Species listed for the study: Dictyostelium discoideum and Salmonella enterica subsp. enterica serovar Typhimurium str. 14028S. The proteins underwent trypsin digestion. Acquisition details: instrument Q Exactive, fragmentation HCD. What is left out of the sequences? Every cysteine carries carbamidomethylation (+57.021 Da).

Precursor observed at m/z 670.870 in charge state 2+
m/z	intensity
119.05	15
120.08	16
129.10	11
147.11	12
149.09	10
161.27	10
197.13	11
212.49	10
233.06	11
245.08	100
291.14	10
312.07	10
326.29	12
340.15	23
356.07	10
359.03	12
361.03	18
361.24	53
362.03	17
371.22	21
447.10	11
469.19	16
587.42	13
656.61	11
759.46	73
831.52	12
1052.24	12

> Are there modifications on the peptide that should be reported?
Affirmative: cyclisation to pyroglutamate on the N-terminus.

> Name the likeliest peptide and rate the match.
- (-17.03)-QIDEIGDLITLK: 99%

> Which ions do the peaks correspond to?
129.10 [y(1)-H2O] | 147.11 [y(1)] | 197.13 [a(2)] | 340.15 [b(3)] | 361.24 [y(3)] | 469.19 [b(4)] | 587.42 [y(5)] | 759.46 [y(7)]

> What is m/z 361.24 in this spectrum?
The peak at m/z 361.24 is assigned to y(3), which represents the last 3 residues (TLK), charge 1+.

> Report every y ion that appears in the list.
y1, y3, y5 and y7.

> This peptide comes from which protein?
Serine palmitoyltransferase 2 (sptB, Q54EX5, Dictyostelium discoideum), residues 469 to 480.